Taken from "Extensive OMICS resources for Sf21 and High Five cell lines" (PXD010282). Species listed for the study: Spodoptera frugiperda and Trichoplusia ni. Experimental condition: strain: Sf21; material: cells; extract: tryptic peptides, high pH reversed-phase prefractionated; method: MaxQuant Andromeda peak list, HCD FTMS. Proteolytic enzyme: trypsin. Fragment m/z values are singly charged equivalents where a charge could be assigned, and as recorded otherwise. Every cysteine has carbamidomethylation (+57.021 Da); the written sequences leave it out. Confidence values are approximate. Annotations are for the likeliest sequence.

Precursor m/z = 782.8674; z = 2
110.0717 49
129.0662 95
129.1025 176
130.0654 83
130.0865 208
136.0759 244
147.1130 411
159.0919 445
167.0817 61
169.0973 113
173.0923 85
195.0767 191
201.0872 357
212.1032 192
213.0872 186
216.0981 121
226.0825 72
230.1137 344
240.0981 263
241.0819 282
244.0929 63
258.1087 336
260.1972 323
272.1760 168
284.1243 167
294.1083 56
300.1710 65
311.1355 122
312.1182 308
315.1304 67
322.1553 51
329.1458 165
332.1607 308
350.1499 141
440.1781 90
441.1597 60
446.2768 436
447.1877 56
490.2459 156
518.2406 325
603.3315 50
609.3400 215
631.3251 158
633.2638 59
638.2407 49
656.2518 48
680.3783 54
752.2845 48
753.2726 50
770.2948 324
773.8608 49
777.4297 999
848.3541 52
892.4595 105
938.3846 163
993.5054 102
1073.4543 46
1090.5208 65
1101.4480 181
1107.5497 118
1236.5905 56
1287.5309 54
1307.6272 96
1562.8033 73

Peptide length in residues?
It contains 13 residues.

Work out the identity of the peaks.
y6 (777.4297), immonium W (159.0919), y3 (446.2768), y1 (147.1130), int EA (201.0872), a2 (230.1137), b2 (258.1087), int PAYW (518.2406), b7-H2O (770.2948), y2 (260.1972), b3-NH3 (312.1182), int PAY (332.1607), b2-NH3 (241.0819), b2-H2O (240.0981), immonium Y (136.0759), y4 (609.3400), y1-NH3 (130.0865), int DP (213.0872), b10-H2O (1101.4480), y1-H2O (129.1025), int WI-CO (272.1760), int DPA (284.1243), b3 (329.1458), b9-H2O (938.3846), int PAYWI (631.3251), int YW (350.1499), b3-H2O (311.1355), int NT (216.0981), y9 (1107.5497), int PA (169.0973), y7 (892.4595), y8 (993.5054), y11 (1307.6272), b4-H2O (440.1781), int EA-CO (173.0923), int EN-H2O (226.0825), int AEN (315.1304), int WI (300.1710), y9-NH3 (1090.5208), int EN (244.0929), b4-NH3 (441.1597), y10 (1236.5905), int DPAY (447.1877), y5 (680.3783), b11-H2O (1287.5309), int YW-CO (322.1553), precursor-H2O++ (773.8608), b6-NH3 (656.2518)

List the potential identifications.
QEAENTDPAYWIK, very strong, 99%